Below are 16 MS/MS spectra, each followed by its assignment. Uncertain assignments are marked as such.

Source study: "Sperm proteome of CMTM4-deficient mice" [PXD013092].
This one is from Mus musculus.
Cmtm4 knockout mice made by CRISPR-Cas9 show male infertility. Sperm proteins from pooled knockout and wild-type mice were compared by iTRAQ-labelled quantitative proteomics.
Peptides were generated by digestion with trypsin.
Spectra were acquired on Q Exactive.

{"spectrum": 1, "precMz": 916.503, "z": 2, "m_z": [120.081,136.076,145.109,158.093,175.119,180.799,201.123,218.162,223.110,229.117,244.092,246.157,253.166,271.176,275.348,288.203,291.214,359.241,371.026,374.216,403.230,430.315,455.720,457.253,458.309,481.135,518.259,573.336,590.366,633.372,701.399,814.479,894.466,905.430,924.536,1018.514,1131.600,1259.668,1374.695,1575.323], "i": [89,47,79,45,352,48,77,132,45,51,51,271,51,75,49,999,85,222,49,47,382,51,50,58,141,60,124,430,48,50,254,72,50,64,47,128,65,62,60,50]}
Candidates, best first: {"[+144.1021]-TLVDQILSQTAN[+0.9840]DLR": "90%"}
Mods: an iTRAQ 4-plex tag on the N-terminus and deamidation on N12 | Formula: C75[13C]3H134N21[15N]O28 | Neutral mass: 1830.991 Da
Ions assigned:
m/z 288.203: y2
m/z 573.336: b4
m/z 403.230: y3
m/z 175.119: y1
m/z 246.157: b1
m/z 701.399: b5
m/z 359.241: b2
m/z 458.309: b3
m/z 218.162: a1
m/z 1018.514: y9
m/z 518.259: y4
m/z 145.109: tag ion
m/z 201.123: int LS
m/z 271.176: y2-NH3
m/z 814.479: b6
m/z 1131.600: y10
m/z 905.430: y8
m/z 1259.668: y11
m/z 1374.695: y12
m/z 244.092: int DQ
m/z 229.117: int DL
m/z 430.315: a3
m/z 158.093: y1-NH3

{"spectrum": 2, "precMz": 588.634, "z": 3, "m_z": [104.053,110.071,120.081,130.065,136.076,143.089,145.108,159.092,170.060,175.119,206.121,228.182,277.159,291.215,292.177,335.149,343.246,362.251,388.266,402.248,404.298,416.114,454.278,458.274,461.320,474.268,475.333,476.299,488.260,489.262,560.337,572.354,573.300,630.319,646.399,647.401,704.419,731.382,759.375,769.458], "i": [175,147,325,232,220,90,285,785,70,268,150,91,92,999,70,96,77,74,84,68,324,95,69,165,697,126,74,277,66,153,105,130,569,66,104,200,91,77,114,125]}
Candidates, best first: {"[+144.1021]-VVDDWAN[+0.9840]DGWGLK[+144.1021]": "85%", "[+144.1021]-VVDDWANDGWGLK[+144.1021] selected as M+1": "5%"}
Mods: an iTRAQ 4-plex tag on the N-terminus, deamidation on N7 and an iTRAQ 4-plex tag on K13 | Formula: C75[13C]6H118N18[15N]2O24 | Neutral mass: 1762.880 Da
Ions assigned (top candidate):
m/z 291.215: y1
m/z 159.092: immonium W
m/z 461.320: y3
m/z 573.300: b4
m/z 404.298: y2
m/z 145.108: tag ion
m/z 647.401: y4
m/z 458.274: b3
m/z 759.375: b5
m/z 704.419: y5
m/z 731.382: a5
m/z 343.246: b2

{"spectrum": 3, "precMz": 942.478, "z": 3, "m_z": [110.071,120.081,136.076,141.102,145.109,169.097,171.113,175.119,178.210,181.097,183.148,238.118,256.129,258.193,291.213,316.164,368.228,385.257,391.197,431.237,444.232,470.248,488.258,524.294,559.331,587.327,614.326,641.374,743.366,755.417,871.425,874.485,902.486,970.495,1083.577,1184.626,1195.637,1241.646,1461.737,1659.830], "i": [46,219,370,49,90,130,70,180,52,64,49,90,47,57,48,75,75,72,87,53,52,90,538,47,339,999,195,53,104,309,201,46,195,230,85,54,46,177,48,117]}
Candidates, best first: {"[+144.1021]-AGGTGVPAFYTPTGYGTLVQEGGS[+27.9949]PIR": "85%"}
Mods: an iTRAQ 4-plex tag on the N-terminus and formylation on S24 | Formula: C124[13C]3H193N32[15N]O40 | Neutral mass: 2824.412 Da
Ions assigned:
m/z 587.327: b6
m/z 488.258: b5
m/z 136.076: immonium Y
m/z 559.331: a6
m/z 755.417: b8
m/z 970.495: y9
m/z 120.081: immonium F
m/z 871.425: y8
m/z 902.486: b9
m/z 614.326: y6
m/z 175.119: y1
m/z 1241.646: y12
m/z 169.097: int PA
m/z 1659.830: y16
m/z 743.366: y7
m/z 238.118: int PTG-H2O
m/z 470.248: b5-H2O
m/z 145.109: tag ion
m/z 1083.577: y10
m/z 316.164: int PAF
m/z 368.228: y3-NH3
m/z 385.257: y3
m/z 1184.626: y11
m/z 431.237: b4
m/z 141.102: int PA-CO
m/z 1461.737: y14
m/z 256.129: int PTG
m/z 874.485: a9

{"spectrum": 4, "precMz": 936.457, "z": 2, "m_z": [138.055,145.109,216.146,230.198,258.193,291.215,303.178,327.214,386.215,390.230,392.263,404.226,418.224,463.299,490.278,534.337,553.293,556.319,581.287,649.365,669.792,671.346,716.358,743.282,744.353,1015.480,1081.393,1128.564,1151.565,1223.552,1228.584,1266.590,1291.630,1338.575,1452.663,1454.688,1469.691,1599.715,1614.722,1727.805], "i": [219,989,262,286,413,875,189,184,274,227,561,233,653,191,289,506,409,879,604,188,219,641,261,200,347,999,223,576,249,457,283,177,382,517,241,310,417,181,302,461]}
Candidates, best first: {"[+144.1021]-LC[+57.0215]YYIGATDDAATK[+144.1021] with a sodium ion in place of a proton (+21.982 Da) (unlocalised)": "90%"}
Neutral mass: 1870.899 Da
Ions assigned:
m/z 1015.480: y9
m/z 145.109: tag ion
m/z 291.215: y1
m/z 418.224: b2
m/z 581.287: b3
m/z 1128.564: y10
m/z 392.263: y2
m/z 1338.575: b10
m/z 534.337: y4
m/z 1223.552: b9
m/z 258.193: b1
m/z 553.293: a3
m/z 1291.630: y11
m/z 744.353: b4
m/z 1454.688: y12
m/z 1614.722: y13
m/z 230.198: a1
m/z 716.358: a4
m/z 390.230: a2
m/z 463.299: y3
m/z 649.365: y5

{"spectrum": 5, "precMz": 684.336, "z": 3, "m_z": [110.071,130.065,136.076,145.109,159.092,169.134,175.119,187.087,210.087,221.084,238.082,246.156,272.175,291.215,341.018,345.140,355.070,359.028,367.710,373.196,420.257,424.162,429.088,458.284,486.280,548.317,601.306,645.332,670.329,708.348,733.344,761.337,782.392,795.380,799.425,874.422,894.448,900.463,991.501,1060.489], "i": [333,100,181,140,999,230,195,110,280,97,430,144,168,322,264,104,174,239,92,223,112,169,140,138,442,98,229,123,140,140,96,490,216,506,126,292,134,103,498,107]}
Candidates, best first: {"[+144.1021]-NNIN[+0.9840]C[+57.0215]LWPVSC[+57.0215]QEK[+144.1021]": "99%"}
Mods: an iTRAQ 4-plex tag on the N-terminus, deamidation on N4, carbamidomethylation on C5, carbamidomethylation on C11 and an iTRAQ 4-plex tag on K14 | Formula: C82[13C]6H139N23[15N]2O27S2 | Neutral mass: 2049.986 Da
Ions assigned:
m/z 159.092: immonium W
m/z 795.380: y5
m/z 991.501: y7
m/z 761.337: b5
m/z 486.280: b3
m/z 291.215: y1
m/z 874.422: b6
m/z 601.306: b4
m/z 373.196: b2
m/z 145.109: tag ion
m/z 708.348: y4
m/z 458.284: a3
m/z 894.448: y6
m/z 420.257: y2
m/z 548.317: y3
m/z 733.344: a5

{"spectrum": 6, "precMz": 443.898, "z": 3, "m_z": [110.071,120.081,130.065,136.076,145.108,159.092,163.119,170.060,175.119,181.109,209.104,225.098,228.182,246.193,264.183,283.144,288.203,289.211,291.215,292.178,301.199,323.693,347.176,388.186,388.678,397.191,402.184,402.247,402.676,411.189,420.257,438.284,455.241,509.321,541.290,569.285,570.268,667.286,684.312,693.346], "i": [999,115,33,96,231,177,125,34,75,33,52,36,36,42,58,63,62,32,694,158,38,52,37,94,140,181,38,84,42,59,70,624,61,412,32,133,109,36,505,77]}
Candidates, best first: {"[+144.1021]-FYNN[+0.9840]HAFK[+144.1021]": "60%", "[+144.1021]-FYN[+0.9840]NHAFK[+144.1021]": "35%"}
Neutral mass: 1328.672 Da
Ions assigned (top candidate):
m/z 110.071: immonium H
m/z 291.215: y1
m/z 438.284: y2
m/z 684.312: b4
m/z 509.321: y3
m/z 145.108: tag ion
m/z 292.178: b1
m/z 569.285: b3
m/z 120.081: immonium F
m/z 136.076: immonium Y
m/z 455.241: b2
m/z 411.189: b5++
m/z 264.183: a1
m/z 209.104: int HA
m/z 323.693: y4++
m/z 402.676: b5-NH3++
m/z 402.184: b5-H2O++
m/z 667.286: b4-NH3
m/z 181.109: int HA-CO
m/z 541.290: a3

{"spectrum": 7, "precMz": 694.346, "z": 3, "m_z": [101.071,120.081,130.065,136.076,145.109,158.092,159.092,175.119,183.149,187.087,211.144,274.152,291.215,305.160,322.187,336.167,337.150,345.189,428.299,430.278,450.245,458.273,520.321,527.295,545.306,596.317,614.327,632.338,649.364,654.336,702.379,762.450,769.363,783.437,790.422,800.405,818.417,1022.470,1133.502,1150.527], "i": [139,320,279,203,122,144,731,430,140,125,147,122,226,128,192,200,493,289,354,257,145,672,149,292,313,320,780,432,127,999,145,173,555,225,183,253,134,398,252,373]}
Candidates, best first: {"[+144.1021]-EALSSWLQD[-18.0106]GVDGFQFR": "85%"}
Mods: an iTRAQ 4-plex tag on the N-terminus and dehydration on D9 | Formula: C92[13C]3H137N24[15N]O28 | Neutral mass: 2080.016 Da
Ions assigned:
m/z 654.336: y5
m/z 614.327: b5-H2O
m/z 159.092: immonium W
m/z 458.273: b3
m/z 769.363: y6
m/z 632.338: b5
m/z 175.119: y1
m/z 1022.470: y9
m/z 1150.527: y10
m/z 120.081: immonium F
m/z 545.306: b4
m/z 527.295: b4-H2O
m/z 345.189: b2
m/z 430.278: a3
m/z 800.405: b6-H2O
m/z 1133.502: y10-NH3
m/z 322.187: y2
m/z 790.422: a6
m/z 450.245: y3
m/z 158.092: y1-NH3
m/z 101.071: immonium Q
m/z 818.417: b6
m/z 305.160: y2-NH3
m/z 145.109: tag ion
m/z 274.152: b1

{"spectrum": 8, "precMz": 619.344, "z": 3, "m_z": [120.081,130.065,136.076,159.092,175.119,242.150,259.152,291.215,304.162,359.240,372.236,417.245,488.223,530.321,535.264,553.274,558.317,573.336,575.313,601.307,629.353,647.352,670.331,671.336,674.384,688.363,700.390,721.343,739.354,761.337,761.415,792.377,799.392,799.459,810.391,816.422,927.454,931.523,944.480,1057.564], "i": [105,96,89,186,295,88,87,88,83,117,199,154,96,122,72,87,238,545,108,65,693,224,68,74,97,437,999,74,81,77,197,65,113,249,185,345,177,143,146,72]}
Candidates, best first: {"[+144.1021]-NLWAAVLQQN[+0.9840]GVLER": "99%"}
Mods: an iTRAQ 4-plex tag on the N-terminus and deamidation on N10 | Formula: C80[13C]3H134N23[15N]O24 | Neutral mass: 1855.010 Da
Ions assigned:
m/z 700.390: b5
m/z 629.353: b4
m/z 573.336: y5
m/z 688.363: y6
m/z 816.422: y7
m/z 175.119: y1
m/z 799.459: b6
m/z 558.317: b3
m/z 372.236: b2
m/z 159.092: immonium W
m/z 927.454: y8-NH3
m/z 417.245: y3
m/z 944.480: y8
m/z 530.321: a3
m/z 799.392: y7-NH3
m/z 242.150: int LQ
m/z 259.152: b1
m/z 304.162: y2
m/z 671.336: y6-NH3
m/z 1057.564: y9

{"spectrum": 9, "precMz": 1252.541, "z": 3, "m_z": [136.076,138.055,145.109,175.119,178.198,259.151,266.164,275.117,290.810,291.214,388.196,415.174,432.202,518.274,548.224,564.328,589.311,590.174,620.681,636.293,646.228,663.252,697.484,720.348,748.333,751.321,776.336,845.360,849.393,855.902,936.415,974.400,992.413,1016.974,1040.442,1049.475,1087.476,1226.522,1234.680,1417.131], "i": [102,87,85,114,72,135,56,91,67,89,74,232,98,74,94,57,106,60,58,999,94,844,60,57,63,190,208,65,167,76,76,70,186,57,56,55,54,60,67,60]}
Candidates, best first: {"[+144.1021]-NEC[+57.0215]DISEVC[+57.0215]TGYSPEC[+57.0215]PK[+144.1021]DEFQAN[+0.9840]GFPC[+57.0215]R": "90%"}
Mods: an iTRAQ 4-plex tag on the N-terminus, carbamidomethylation on C3, carbamidomethylation on C9, carbamidomethylation on C16, an iTRAQ 4-plex tag on K18, deamidation on N24 and carbamidomethylation on C28 | Formula: C151[13C]6H235N41[15N]2O56S4 | Neutral mass: 3754.601 Da
Ions assigned:
m/z 636.293: y5
m/z 663.252: b4
m/z 415.174: y3-NH3
m/z 776.336: b5
m/z 751.321: y6
m/z 992.413: b7
m/z 259.151: b1
m/z 175.119: y1
m/z 136.076: immonium Y
m/z 432.202: y3
m/z 548.224: b3
m/z 646.228: b4-NH3
m/z 145.109: tag ion
m/z 855.902: y13++
m/z 388.196: b2
m/z 974.400: b7-H2O
m/z 845.360: b6-H2O
m/z 1226.522: y10
m/z 1040.442: y16-NH3++

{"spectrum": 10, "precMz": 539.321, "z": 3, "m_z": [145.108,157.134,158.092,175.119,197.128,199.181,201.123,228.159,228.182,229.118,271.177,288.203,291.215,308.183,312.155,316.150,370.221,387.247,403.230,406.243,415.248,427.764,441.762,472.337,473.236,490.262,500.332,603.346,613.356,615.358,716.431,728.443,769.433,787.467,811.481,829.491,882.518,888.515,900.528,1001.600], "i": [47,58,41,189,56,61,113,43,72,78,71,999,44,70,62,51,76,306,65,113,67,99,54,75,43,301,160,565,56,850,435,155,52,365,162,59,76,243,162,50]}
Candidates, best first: {"K[+144.1021]NIDLTAIISDLR": "65%", "[+144.1021]-KNIDLTAIISDLR": "35%"}
Neutral mass: 1614.941 Da
Ions assigned (top candidate):
m/z 288.203: y2
m/z 615.358: b4
m/z 603.346: y5
m/z 716.431: y6
m/z 787.467: y7
m/z 387.247: b2
m/z 490.262: y4
m/z 888.515: y8
m/z 175.119: y1
m/z 900.528: b7
m/z 811.481: b6-H2O
m/z 500.332: b3
m/z 728.443: b5
m/z 406.243: b6-H2O++
m/z 201.123: int IS
m/z 229.118: int ID
m/z 882.518: b7-H2O
m/z 370.221: b2-NH3
m/z 472.337: a3
m/z 271.177: y2-NH3
m/z 308.183: b4++
m/z 415.248: b6++
m/z 403.230: y3
m/z 829.491: b6
m/z 441.762: b7-H2O++
m/z 316.150: int ISD
m/z 1001.600: y9
m/z 145.108: tag ion
m/z 473.236: y4-NH3
m/z 158.092: y1-NH3

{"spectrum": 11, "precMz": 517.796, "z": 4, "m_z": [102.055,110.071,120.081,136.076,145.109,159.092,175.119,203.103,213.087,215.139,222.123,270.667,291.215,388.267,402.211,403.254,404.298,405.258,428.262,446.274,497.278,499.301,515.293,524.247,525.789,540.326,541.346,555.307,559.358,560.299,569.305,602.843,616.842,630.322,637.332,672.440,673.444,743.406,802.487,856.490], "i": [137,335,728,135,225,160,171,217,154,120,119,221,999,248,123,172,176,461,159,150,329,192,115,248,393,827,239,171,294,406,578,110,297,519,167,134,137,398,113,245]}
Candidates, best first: {"[+144.1021]-GEALDLLHGS[-18.0106]LFLSTPK[+144.1021]": "40%", "[+144.1021]-GEALDLLHGSLFLST[-18.0106]PK[+144.1021]": "25%", "[+144.1021]-GEALDLLHGSLFLS[-18.0106]TPK[+144.1021]": "20%"}
Neutral mass: 2067.155 Da
Ions assigned (top candidate):
m/z 291.215: y1
m/z 120.081: immonium F
m/z 630.322: b5
m/z 560.299: b10++
m/z 743.406: b6
m/z 525.789: b9++
m/z 110.071: immonium H
m/z 497.278: b8++
m/z 616.842: b11++
m/z 388.267: y2
m/z 856.490: b7
m/z 145.109: tag ion
m/z 102.055: immonium E
m/z 402.211: b3
m/z 515.293: b4

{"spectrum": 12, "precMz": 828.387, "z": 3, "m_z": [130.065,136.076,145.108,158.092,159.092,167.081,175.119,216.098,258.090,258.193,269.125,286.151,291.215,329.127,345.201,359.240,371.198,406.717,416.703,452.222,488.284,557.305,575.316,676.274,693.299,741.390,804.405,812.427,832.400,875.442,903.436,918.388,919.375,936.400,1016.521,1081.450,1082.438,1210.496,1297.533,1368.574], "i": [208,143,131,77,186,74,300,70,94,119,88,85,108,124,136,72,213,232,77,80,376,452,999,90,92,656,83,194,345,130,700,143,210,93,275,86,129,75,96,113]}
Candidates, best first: no reliable match
Neutral mass: 2482.139 Da

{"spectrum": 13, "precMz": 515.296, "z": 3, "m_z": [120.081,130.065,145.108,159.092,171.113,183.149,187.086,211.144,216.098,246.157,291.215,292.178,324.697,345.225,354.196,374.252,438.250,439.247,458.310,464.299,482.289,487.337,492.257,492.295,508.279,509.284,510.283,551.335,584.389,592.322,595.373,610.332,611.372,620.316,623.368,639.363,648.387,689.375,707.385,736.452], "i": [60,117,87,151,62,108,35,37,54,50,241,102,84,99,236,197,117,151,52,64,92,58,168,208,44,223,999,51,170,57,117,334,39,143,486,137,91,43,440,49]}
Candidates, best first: {"[+144.1021]-FFALLTPTW[+31.9898]K[+144.1021]": "90%"}
Mods: an iTRAQ 4-plex tag on the N-terminus, dioxidation on W9 and an iTRAQ 4-plex tag on K10 | Formula: C71[13C]6H114N14[15N]2O17 | Neutral mass: 1542.866 Da
Ions assigned:
m/z 510.283: b3
m/z 623.368: b4
m/z 707.385: y4
m/z 610.332: y3
m/z 291.215: y1
m/z 354.196: y4++
m/z 509.284: y2
m/z 492.257: y2-NH3
m/z 159.092: immonium W
m/z 439.247: b2
m/z 595.373: a4
m/z 292.178: b1
m/z 482.289: a3
m/z 145.108: tag ion
m/z 120.081: immonium F
m/z 592.322: y3-H2O
m/z 736.452: b5
m/z 689.375: y4-H2O

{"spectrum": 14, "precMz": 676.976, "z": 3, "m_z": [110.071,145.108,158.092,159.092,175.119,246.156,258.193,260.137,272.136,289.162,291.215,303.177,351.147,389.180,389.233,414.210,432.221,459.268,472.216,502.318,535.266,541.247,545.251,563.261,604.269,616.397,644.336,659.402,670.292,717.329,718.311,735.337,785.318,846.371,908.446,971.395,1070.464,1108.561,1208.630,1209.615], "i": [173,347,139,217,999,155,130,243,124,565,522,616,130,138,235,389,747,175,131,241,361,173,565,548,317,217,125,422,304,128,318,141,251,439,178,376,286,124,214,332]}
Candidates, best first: {"[+144.1021]-N[+0.9840]ETNNQIVWDEHDNR": "99%"}
Mods: an iTRAQ 4-plex tag on the N-terminus and deamidation on N1 | Formula: C81[13C]3H125N26[15N]O32 | Neutral mass: 2027.906 Da
Ions assigned:
m/z 175.119: y1
m/z 289.162: y2
m/z 846.371: b6
m/z 971.395: y7
m/z 145.108: tag ion
m/z 718.311: b5
m/z 604.269: b4
m/z 670.292: y5
m/z 1070.464: y8
m/z 785.318: y6
m/z 260.137: b1
m/z 159.092: immonium W
m/z 541.247: y4
m/z 110.071: immonium H
m/z 158.092: y1-NH3
m/z 389.180: b2
m/z 472.216: b3-H2O
m/z 272.136: y2-NH3

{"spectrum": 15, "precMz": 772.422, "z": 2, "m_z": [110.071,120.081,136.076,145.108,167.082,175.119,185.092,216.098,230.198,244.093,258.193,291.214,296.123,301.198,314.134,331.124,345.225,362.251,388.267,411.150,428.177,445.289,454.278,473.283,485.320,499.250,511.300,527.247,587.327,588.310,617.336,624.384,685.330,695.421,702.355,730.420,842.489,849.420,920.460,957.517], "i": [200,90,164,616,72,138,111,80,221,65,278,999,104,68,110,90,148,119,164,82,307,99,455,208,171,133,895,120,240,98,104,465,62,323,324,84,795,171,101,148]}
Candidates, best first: {"[+144.1021]-LSQNN[+0.9840]FALGYK[+144.1021]": "98%"}
Mods: an iTRAQ 4-plex tag on the N-terminus, deamidation on N5 and an iTRAQ 4-plex tag on K11 | Formula: C65[13C]6H110N16[15N]2O20 | Neutral mass: 1542.829 Da
Ions assigned:
m/z 291.214: y1
m/z 511.300: y3
m/z 842.489: y6
m/z 145.108: tag ion
m/z 624.384: y4
m/z 454.278: y2
m/z 702.355: b5
m/z 695.421: y5
m/z 258.193: b1
m/z 587.327: b4
m/z 230.198: a1
m/z 473.283: b3
m/z 849.420: b6
m/z 136.076: immonium Y
m/z 957.517: y7
m/z 345.225: b2
m/z 920.460: b7
m/z 445.289: a3
m/z 120.081: immonium F
m/z 216.098: int SQ
m/z 685.330: b5-NH3

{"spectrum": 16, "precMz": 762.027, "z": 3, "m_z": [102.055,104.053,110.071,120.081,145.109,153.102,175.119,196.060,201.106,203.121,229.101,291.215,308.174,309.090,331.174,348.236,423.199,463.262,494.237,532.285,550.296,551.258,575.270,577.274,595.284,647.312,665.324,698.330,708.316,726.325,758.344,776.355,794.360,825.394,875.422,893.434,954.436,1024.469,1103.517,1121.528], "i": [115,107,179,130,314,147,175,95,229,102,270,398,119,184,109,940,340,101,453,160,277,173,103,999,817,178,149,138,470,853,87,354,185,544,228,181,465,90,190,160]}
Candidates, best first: no peptide assigned
Neutral mass: 2283.059 Da